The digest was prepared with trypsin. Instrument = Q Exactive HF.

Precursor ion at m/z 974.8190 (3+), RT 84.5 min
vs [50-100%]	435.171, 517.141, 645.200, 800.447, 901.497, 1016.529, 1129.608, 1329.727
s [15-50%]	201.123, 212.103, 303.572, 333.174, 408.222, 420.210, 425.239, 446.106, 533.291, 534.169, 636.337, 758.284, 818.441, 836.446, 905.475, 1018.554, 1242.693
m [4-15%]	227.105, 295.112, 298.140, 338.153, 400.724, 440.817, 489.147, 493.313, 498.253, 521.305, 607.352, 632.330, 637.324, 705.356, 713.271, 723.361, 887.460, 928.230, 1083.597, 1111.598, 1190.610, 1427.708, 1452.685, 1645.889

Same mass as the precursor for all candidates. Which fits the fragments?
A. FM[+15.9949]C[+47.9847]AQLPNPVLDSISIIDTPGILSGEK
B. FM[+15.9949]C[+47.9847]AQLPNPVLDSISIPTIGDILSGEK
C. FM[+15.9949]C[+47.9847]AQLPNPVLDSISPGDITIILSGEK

Answer A: FM[+15.9949]C[+47.9847]AQLPNPVLDSISIIDTPGILSGEK. Count the b and y ions that match: 15 for A, 12 for B and 10 for C.

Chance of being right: 90%
Fragment assignments: 201.12 = int SI | 212.10 = int PN | 295.11 = b2 | 333.17 = y3 | 400.72 = y8++ | 408.22 = int PNPV | 420.21 = y4 | 425.24 = int PVLD | 446.11 = b3 | 489.15 = a4 | 517.14 = b4 | 521.31 = int PNPVL | 533.29 = y5 | 636.34 = int PNPVLD | 645.20 = b5 | 758.28 = b6 | 800.45 = y8 | 901.50 = y9 | 1016.53 = y10 | 1111.60 = y11-H2O | 1129.61 = y11 | 1242.69 = y12 | 1329.73 = y13